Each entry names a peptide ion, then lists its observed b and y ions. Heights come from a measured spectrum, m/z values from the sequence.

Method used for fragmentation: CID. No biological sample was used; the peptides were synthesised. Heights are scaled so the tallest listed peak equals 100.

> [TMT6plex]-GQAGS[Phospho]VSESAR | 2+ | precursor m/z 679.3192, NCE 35
246.156 (2) = y_2
287.192 (5) = b_1
333.188 (21) = y_3
415.250 (9) = b_2
462.231 (8) = y_4
472.198 (15) = y_9++
486.287 (5) = b_3
536.227 (8) = y_10++
543.309 (7) = b_4
549.263 (17) = y_5
648.331 (100) = y_6
710.307 (1) = b_5
809.376 (1) = b_6
815.329 (3) = y_7
872.351 (2) = y_8
896.408 (1) = b_7
943.388 (4) = y_9
1025.450 (10) = b_8
1183.519 (3) = b_10

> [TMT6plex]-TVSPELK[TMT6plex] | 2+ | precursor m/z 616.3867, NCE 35
331.218 (42) = b_1
358.231 (4) = y_4++
376.276 (31) = y_1
430.286 (42) = b_2
489.360 (62) = y_2
517.318 (60) = b_3
618.402 (1) = y_3
715.455 (100) = y_4
743.414 (37) = b_5
802.487 (69) = y_5
856.498 (15) = b_6
901.556 (36) = y_6

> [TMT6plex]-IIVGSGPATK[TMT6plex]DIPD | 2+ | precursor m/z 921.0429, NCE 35
343.254 (6) = b_1
456.338 (9) = b_2
555.407 (8) = b_3
612.428 (4) = b_4
691.942 (4) = b_10++
699.460 (4) = b_5
749.919 (100) = y_13++
756.482 (4) = b_6
805.998 (36) = b_12++
816.466 (2) = y_5
853.534 (1) = b_7
854.524 (4) = b_13++
1025.619 (1) = b_9
1085.604 (4) = y_8
1142.625 (4) = y_9
1229.657 (3) = y_10
1286.679 (9) = y_11
1385.747 (4) = y_12
1498.831 (4) = y_13

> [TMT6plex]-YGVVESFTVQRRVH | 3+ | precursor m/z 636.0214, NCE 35
549.323 (14) = b_3
565.315 (86) = y_9++
648.392 (29) = b_4
757.415 (29) = y_13++
777.434 (71) = b_5
875.994 (100) = b_13++

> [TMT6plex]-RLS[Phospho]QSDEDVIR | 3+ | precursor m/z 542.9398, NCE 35
175.119 (20) = y_1
193.639 (14) = b_1++
250.181 (2) = b_2++
288.203 (9) = y_2
316.174 (5) = y_5++
333.681 (10) = b_3++
386.271 (8) = b_1
387.271 (85) = y_3
397.710 (6) = b_4++
441.226 (19) = b_5++
481.233 (10) = y_8++
498.739 (72) = b_6++
499.355 (44) = b_2
502.298 (28) = y_4
563.261 (65) = b_7++
564.732 (3) = y_9++
621.274 (100) = y_10++
631.341 (56) = y_5
666.354 (6) = b_3
670.308 (31) = b_9++
726.850 (22) = b_10++
746.368 (25) = y_6
833.400 (22) = y_7
961.458 (15) = y_8

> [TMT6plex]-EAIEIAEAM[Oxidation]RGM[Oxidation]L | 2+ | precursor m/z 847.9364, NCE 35
336.159 (2) = y_3
359.213 (32) = b_1
430.250 (43) = b_2
492.260 (5) = y_4
543.334 (49) = b_3
576.773 (3) = y_10++
633.315 (3) = y_11++
639.295 (7) = y_5
668.834 (9) = y_12++
672.377 (97) = b_4
680.361 (26) = b_10++
708.871 (15) = b_11++
710.332 (33) = y_6
782.389 (87) = b_12++
785.461 (100) = b_5
839.375 (3) = y_7
856.498 (40) = b_6
910.412 (27) = y_8
985.540 (90) = b_7
1023.496 (30) = y_9
1056.578 (27) = b_8
1152.539 (26) = y_10
1203.613 (8) = b_9
1265.623 (11) = y_11
1336.660 (19) = y_12
1359.714 (1) = b_10
1416.735 (1) = b_11

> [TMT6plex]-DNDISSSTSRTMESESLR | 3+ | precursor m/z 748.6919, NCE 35
288.203 (3) = y_2
345.197 (6) = b_1
375.235 (20) = y_3
459.240 (6) = b_2
504.278 (3) = y_4
554.774 (3) = y_9++
574.267 (67) = b_3
591.310 (33) = y_5
598.290 (2) = y_10++
646.818 (17) = b_10++
648.814 (4) = y_11++
687.351 (10) = b_4
692.330 (5) = y_12++
697.341 (15) = b_11++
720.352 (16) = y_6
735.846 (6) = y_13++
762.862 (11) = b_12++
774.383 (10) = b_5
779.362 (6) = y_14++
827.383 (54) = b_13++
835.904 (100) = y_15++
851.393 (7) = y_7
861.415 (6) = b_6
870.899 (9) = b_14++
893.418 (4) = y_16++
935.420 (44) = b_15++
948.447 (4) = b_7
950.439 (24) = y_17++
952.440 (18) = y_8
978.936 (25) = b_16++
1035.478 (29) = b_17++
1049.495 (3) = b_8
1136.527 (1) = b_9
1195.574 (2) = y_10
1296.621 (3) = y_11
1383.653 (1) = y_12

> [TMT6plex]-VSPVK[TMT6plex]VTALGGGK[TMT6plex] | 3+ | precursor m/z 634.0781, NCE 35
188.642 (1) = y_1++
329.239 (16) = b_1
330.716 (3) = y_5++
376.276 (9) = y_1
416.271 (18) = b_2
416.758 (1) = y_7++
433.297 (8) = y_2
485.328 (19) = b_5++
490.319 (24) = y_3
513.323 (2) = b_3
534.863 (35) = b_6++
547.340 (73) = y_4
585.387 (64) = b_7++
612.392 (35) = b_4
620.905 (80) = b_8++
644.921 (8) = y_9++
660.424 (34) = y_5
677.447 (100) = b_9++
705.958 (26) = b_10++
731.461 (23) = y_6
734.469 (8) = b_11++
742.982 (43) = y_11++
762.979 (7) = b_12++
786.498 (88) = y_12++
832.509 (19) = y_7
931.577 (9) = y_8

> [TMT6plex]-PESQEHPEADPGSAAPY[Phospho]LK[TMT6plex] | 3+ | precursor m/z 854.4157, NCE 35
366.698 (5) = y_3++
376.276 (12) = y_1
415.225 (9) = y_4++
450.743 (2) = y_5++
456.266 (4) = b_2
469.232 (9) = b_6++
486.262 (4) = y_6++
489.360 (6) = y_2
517.759 (2) = b_7++
543.298 (4) = b_3
558.289 (2) = y_8++
582.280 (7) = b_8++
606.815 (17) = y_9++
617.799 (14) = b_9++
671.356 (11) = b_4
675.312 (100) = b_10++
699.847 (7) = y_11++
723.839 (14) = b_11++
732.389 (9) = y_3
752.349 (11) = b_12++
764.368 (8) = y_12++
795.865 (17) = b_13++
800.399 (25) = b_5
812.895 (31) = y_13++
829.442 (86) = y_4
831.384 (35) = b_14++
866.902 (51) = b_15++
881.424 (3) = y_14++
900.479 (35) = y_5
915.429 (17) = b_16++
937.458 (32) = b_6
945.945 (2) = y_15++
971.516 (9) = y_6
1009.975 (4) = y_16++
1034.510 (5) = b_7
1036.944 (5) = b_17++
1053.491 (5) = y_17++
1058.548 (6) = y_7
1093.486 (7) = b_18++
1115.570 (5) = y_8
1118.012 (4) = y_18++
1163.553 (6) = b_8
1212.623 (28) = y_9
1234.590 (3) = b_9
1327.650 (2) = y_10
1349.617 (19) = b_10
1398.687 (1) = y_11
1446.670 (2) = b_11

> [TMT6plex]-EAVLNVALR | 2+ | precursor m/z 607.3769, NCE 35
175.119 (7) = y_1
229.658 (3) = y_4++
288.203 (2) = y_2
359.240 (34) = y_3
428.274 (19) = y_8++
430.250 (24) = b_2
458.309 (6) = y_4
529.318 (37) = b_3
572.352 (13) = y_5
642.402 (24) = b_4
685.436 (31) = y_6
756.445 (75) = b_5
784.504 (28) = y_7
855.514 (100) = b_6
926.551 (62) = b_7
1039.635 (29) = b_8

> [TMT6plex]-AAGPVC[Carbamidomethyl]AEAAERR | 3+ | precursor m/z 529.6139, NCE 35
166.114 (68) = y_2++
175.119 (28) = y_1
230.635 (15) = y_3++
266.154 (6) = y_4++
301.207 (77) = b_1
331.220 (17) = y_2
366.193 (4) = y_6++
372.244 (13) = b_2
401.712 (17) = y_7++
429.266 (96) = b_3
460.263 (6) = y_3
481.727 (11) = y_8++
579.788 (9) = y_10++
602.337 (17) = y_5
608.299 (21) = y_11++
625.387 (100) = b_5
643.817 (47) = y_12++
706.861 (85) = b_12++
731.379 (11) = y_6
785.418 (51) = b_6
802.417 (6) = y_7
856.455 (13) = b_7
962.447 (4) = y_8
985.497 (30) = b_8
1056.535 (2) = b_9
1127.572 (4) = b_10
1256.614 (51) = b_11